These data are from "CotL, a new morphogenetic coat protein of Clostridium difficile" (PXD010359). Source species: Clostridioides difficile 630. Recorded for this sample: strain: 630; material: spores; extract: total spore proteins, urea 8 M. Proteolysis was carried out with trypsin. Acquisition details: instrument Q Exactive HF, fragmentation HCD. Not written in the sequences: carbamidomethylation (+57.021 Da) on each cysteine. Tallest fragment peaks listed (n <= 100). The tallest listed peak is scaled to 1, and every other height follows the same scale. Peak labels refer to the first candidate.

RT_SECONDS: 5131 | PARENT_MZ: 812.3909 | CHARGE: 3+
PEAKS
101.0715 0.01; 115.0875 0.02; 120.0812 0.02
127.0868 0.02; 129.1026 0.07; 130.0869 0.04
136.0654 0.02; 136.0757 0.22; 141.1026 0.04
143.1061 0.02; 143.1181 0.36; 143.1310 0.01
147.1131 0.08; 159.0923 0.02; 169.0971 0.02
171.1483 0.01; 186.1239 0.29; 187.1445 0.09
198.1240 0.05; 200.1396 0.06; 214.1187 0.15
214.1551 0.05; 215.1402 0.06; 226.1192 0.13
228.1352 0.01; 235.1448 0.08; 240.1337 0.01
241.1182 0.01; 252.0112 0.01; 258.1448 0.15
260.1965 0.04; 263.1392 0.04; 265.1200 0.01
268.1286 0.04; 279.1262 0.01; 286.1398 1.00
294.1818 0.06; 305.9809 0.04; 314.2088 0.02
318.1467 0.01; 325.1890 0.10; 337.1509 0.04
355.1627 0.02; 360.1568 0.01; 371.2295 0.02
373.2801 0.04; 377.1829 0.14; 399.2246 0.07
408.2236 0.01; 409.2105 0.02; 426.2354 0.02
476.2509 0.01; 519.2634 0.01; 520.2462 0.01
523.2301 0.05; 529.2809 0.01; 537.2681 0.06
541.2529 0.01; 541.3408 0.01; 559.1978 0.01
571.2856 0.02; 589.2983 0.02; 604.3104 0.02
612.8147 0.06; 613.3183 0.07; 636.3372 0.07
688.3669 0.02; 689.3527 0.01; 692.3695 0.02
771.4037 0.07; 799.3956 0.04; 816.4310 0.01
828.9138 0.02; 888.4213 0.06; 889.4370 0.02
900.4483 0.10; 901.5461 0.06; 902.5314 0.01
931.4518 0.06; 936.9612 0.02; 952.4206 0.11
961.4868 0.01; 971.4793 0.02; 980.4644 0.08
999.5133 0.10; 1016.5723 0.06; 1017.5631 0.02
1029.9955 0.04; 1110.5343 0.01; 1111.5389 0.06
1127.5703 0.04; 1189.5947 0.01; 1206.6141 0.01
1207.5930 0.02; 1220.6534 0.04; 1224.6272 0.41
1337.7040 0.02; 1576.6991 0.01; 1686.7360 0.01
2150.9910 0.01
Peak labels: F immonium at 120.0812, y1-H2O at 129.1026, y1-NH3 at 130.0869, Y immonium at 136.0757, y1 at 147.1131, a2 at 186.1239, y3++ at 187.1445, b2 at 214.1187, y2 at 260.1965, b3-NH3 at 360.1568, y3 at 373.2801, b3 at 377.1829, b4 at 476.2509, y12++ at 692.3695, y14++ at 771.4037, y15++ at 828.9138, y8 at 901.5461, y17++ at 936.9612, y18++ at 980.4644, y9 at 1016.5723, y19++ at 1029.9955, y20++ at 1111.5389, y11 at 1220.6534
Likeliest peptide: NVYVSTDDGTYGFN[+0.9840]GRVTDLLK (0.95)
Calculated mass: 2434.1652 Da
Mass error: -5.9 ppm
Matched intensity: 28%
Bond coverage: 13 of 21
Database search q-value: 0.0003
Residues whose order the peaks leave open: N1-V2, T6-D7, G9-T10, G12-F13, G15-D19